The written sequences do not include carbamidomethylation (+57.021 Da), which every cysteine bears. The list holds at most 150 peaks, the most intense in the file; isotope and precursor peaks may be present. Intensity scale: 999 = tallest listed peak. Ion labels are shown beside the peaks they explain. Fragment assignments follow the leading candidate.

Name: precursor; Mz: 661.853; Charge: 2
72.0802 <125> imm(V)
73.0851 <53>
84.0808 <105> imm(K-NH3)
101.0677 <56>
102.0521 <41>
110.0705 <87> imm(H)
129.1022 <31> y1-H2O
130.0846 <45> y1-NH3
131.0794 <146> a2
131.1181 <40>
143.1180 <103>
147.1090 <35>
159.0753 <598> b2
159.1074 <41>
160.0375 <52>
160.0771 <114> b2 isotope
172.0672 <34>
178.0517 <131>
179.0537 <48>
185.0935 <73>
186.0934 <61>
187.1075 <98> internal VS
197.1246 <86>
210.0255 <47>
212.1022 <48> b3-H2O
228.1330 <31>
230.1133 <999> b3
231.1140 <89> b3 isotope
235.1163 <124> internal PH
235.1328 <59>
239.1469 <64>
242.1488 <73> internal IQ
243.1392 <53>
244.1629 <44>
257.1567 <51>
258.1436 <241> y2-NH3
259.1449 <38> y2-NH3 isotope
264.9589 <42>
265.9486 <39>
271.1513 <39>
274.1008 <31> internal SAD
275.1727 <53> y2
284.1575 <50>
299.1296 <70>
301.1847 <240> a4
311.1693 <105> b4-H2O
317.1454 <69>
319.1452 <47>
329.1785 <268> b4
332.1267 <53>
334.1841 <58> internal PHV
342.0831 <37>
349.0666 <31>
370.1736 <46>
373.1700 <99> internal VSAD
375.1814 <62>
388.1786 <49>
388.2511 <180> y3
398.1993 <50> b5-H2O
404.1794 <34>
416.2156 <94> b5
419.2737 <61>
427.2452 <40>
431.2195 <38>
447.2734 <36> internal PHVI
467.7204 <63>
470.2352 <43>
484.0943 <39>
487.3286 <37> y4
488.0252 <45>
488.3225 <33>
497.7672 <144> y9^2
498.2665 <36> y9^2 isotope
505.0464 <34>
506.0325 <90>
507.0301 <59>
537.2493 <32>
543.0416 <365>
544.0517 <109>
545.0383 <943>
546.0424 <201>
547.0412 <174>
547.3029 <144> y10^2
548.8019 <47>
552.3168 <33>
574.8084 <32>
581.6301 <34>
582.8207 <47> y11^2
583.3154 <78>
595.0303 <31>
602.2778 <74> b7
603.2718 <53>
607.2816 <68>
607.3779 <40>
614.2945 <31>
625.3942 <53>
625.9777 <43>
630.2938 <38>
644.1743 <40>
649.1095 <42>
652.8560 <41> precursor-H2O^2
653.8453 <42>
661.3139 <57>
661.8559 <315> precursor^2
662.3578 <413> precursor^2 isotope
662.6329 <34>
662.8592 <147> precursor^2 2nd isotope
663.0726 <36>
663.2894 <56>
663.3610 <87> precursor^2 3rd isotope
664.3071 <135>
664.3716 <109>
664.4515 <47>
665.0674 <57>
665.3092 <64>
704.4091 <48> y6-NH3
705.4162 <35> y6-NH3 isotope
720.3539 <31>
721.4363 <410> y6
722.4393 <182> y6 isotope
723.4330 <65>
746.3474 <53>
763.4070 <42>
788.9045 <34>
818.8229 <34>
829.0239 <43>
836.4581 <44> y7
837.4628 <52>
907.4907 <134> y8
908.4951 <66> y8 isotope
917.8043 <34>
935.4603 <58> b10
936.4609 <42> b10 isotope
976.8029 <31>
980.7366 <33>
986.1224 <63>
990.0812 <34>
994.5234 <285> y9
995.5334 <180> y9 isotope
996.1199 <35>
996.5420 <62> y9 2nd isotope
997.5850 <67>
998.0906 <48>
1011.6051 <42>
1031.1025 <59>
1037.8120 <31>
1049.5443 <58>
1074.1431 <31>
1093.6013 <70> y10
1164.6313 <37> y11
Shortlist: {"SAAVSADPHVIQK": 0.99}
Calculated monoisotopic mass: 1321.6990 Da | Explained intensity: 53% | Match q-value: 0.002 | Termini: one end was not made by the enzyme

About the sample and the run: The sample was sourced from Sus scrofa domesticus. Recorded for this sample: strain: Large White x Landrace crossbred sows; time: day 6 after onset of estrus or insemination; method: Agilent 6550 Q-TOF, reversed-phase C18, positive ESI, auto MS/MS. Protease for the digest: trypsin. Fragmented by CID.